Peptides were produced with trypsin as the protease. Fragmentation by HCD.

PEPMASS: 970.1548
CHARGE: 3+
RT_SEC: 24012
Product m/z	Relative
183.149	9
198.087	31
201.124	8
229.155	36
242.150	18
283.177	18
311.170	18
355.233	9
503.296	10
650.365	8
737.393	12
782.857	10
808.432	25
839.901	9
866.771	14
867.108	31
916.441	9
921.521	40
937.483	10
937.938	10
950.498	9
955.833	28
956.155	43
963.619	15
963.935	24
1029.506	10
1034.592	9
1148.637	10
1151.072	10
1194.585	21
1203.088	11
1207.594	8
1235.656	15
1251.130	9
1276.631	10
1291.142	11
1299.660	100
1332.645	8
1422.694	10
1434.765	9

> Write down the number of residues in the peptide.
28 residues.

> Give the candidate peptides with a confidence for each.
(carb)-GPLPLSSQHRGDADQASNILASFGLSAR, very strong

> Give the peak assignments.
b2	198.087
internal-LS	201.124
a3	283.177
b3	311.170
y5	503.296
y6	650.365
y7	737.393
y8	808.432
y25^3	866.771
y25^3+i	867.108
y9	921.521
b18^2	937.938
y10	1034.592
y11	1148.637
y22^2	1151.072
y23^2	1194.585
y12	1235.656
y24^2	1251.130
y25-NH3^2	1291.142
y25^2	1299.660
y14	1434.765